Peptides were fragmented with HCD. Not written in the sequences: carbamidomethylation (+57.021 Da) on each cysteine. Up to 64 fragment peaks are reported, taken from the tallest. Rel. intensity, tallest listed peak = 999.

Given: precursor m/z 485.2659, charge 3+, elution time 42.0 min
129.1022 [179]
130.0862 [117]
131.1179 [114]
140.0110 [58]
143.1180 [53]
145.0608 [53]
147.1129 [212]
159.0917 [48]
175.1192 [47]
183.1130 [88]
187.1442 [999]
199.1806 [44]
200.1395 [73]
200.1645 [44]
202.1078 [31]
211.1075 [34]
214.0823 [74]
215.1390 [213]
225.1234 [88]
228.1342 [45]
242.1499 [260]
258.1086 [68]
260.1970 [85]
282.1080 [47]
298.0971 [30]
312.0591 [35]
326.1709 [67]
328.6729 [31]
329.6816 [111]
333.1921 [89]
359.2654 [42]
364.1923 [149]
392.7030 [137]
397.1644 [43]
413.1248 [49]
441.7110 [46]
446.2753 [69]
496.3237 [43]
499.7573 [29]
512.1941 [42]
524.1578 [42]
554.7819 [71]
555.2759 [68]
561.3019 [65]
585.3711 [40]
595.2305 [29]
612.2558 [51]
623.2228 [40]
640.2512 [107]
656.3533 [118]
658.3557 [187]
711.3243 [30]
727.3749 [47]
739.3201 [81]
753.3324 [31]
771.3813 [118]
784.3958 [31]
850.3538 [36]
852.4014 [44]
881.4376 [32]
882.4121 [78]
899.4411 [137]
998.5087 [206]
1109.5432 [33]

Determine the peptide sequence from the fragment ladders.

For precursor m/z 485.2659 and charge 3+: neutral mass 1452.776 Da.

For the y series, read from the C-terminus and start from water plus a proton (19.018):
y1 147.1129: +128.0951 = K
y2 260.1970: +113.0841 = L/I
y3 359.2654: +99.0684 = V
y4 496.3237: +137.0583 = H
y5 656.3533: +160.0296 = C(+57.02)
y6 771.3813: +115.0280 = D
y7 899.4411: +128.0598 = Q
y8 998.5087: +99.0676 = V
Difference between MH+ and the last y ion: 455.27 = an unread stretch

The steps fix (455.27 Da)VQDCHVLK, where a mass stands for residues that they leave open. Leu and Ile weigh the same, so both are written L.

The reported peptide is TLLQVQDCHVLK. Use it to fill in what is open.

Gap 455.27 -> TLLQ (455.274)
Calculated mass 1452.776 Da; observed 1452.776 Da.

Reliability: 99%
Ions assigned: 129.10 is y(1)-H2O, 130.09 is y(1)-NH3, 147.11 is y(1), 187.14 is a(2), 200.14 is int(QV-CO), 215.14 is b(2), 228.13 is int(QV), 242.15 is int(LQ), 260.20 is y(2), 298.10 is int(CH), 359.27 is y(3), 397.16 is int(CHV), 413.12 is int(DCH), 441.71 is y(7)-NH3^2, 496.32 is y(4), 499.76 is y(8)^2, 512.19 is int(DCHV), 554.78 is y(9)-H2O^2, 555.28 is y(9)-NH3^2, 656.35 is y(5), 771.38 is y(6), 881.44 is y(7)-H2O, 882.41 is y(7)-NH3, 899.44 is y(7), 998.51 is y(8), 1109.54 is y(9)-NH3